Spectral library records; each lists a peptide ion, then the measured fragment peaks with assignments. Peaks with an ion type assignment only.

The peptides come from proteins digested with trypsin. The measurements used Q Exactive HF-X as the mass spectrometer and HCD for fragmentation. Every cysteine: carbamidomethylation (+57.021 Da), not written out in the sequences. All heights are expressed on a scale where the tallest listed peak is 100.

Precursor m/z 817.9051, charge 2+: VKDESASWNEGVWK
129.104  100 y1-18
130.088  4 y1-17
147.115  11 y1
157.099  3 internal-GV
159.094  11 Imm-W
211.147  3 b2-17
228.174  18 b2
244.132  3 internal-KD
245.081  2 internal-DE
316.170  4 y2-17
325.193  3 b3-18
333.196  28 y2
343.203  11 b3
355.167  1 internal-KDE-18
373.178  2 internal-KDE
403.154  1 internal-DESA
432.268  2 y3
444.253  1 a4
454.235  2 b4-18
460.212  2 internal-KDES
472.249  5 b4
489.288  13 y4
612.312  2 b6-18
630.321  6 b6
699.343  1 b7-18
717.347  3 b7
732.381  8 y6
759.365  2 y13-18^2+
768.369  19 y13^2+
808.900  5 precursor-18^2+
809.398  6 precursor-17^2+
903.429  2 b8
918.459  7 y7
1005.493  16 y8
1017.476  1 b9
1076.530  10 y9
1146.530  3 y10-17
1163.563  14 y10
1203.543  4 b11
1274.604  2 y11-18
1292.603  7 y11
1302.620  6 b12
1389.626  2 y12-18
1390.615  2 y12-17
1407.635  26 y12
1408.636  26 y12 iso1
1488.693  1 b13
1489.692  2 b13 iso1
Estimated probability: 99%

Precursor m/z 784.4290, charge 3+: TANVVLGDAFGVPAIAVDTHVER
120.083  6 Imm-F
145.099  5 a2
173.095  8 b2
175.121  5 y1
287.139  31 b3
313.191  7 internal-NVV
353.222  13 internal-PAIA
358.213  17 a4
386.208  31 b4
391.166  6 internal-GDAF
457.283  5 a5
467.270  5 b5-18
468.254  7 b5-17
485.277  17 b5
598.364  5 b6
604.334  34 y11^2+
641.347  9 y5
756.369  7 y6
855.444  7 y7
926.483  15 y8
1039.571  7 y9
1081.579  5 y21-17^2+
1207.659  100 y11
1363.748  8 y13
Estimated probability: 99%

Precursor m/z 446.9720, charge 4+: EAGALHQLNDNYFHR
101.073  10 Imm-Q
102.057  5 a1
110.073  31 Imm-H
120.083  21 Imm-F
136.078  100 Imm-Y
158.094  3 y1-17
173.095  6 a2
175.121  22 y1
183.079  29 b2-18
200.106  17 internal-AGA
230.130  3 y3^2+
311.139  4 b4-18
311.662  4 y4^2+
312.184  15 y2
368.681  3 y5^2+
379.214  7 internal-LHQ
459.252  25 y3
486.249  3 y11^3+
528.932  3 y13^3+
529.268  3 y13^3+ iso1
595.287  4 y9-17^2+
622.318  10 y4
672.326  3 y10^2+
689.346  3 b7-18
736.364  5 y5
Estimated probability: 99%